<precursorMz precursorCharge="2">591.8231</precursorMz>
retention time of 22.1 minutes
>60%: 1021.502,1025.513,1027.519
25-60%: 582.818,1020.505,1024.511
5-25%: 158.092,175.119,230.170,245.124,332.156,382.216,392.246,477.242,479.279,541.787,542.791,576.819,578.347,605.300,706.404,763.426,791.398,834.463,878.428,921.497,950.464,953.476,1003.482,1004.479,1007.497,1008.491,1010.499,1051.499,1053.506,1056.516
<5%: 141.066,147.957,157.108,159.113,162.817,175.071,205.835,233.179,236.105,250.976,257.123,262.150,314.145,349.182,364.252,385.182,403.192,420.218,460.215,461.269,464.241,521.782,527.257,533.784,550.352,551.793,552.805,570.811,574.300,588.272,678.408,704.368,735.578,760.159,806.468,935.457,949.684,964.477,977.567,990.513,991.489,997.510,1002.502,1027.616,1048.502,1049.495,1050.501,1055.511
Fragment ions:
precursor-H2O²⁺	582.818
y1	175.119
y8	791.398
b3	578.347
b6	834.463
y1-NH3	158.092
b5	763.426
b4	706.404
y2-NH3	245.124
b1	392.246
y3-NH3	332.156
b2	479.279
y5	477.242
b7	921.497
y6	605.300
y2	262.150
a3	550.352
y7	704.368
y6-NH3	588.272
y5-NH3	460.215
y4	420.218
a1	364.252
y1-H2O	157.108
y4-NH3	403.192
b2-H2O	461.269
a6	806.468
int(QGA)	257.123
y3	349.182
b8-H2O	990.513
a4	678.408
Best hit: (+304.21)-SSVQGASSR
Confidence in the match: 99%
Modifications: a TMTpro tag on the N-terminus
Precursor error: -0.7 ppm
Cleavages seen: 8 of 8
Precursor neutral mass: 1181.632 Da
Order taken from the database: none

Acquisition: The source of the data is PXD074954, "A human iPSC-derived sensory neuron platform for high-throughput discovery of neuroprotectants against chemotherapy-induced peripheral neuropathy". Species sampled: Homo sapiens. Experimental condition: run type: fraction series; extract: Fe-NTA phosphopeptide enrichment; fraction: 21. Digestion enzyme: trypsin. The instrument was Orbitrap Ascend, and the fragmentation method was HCD.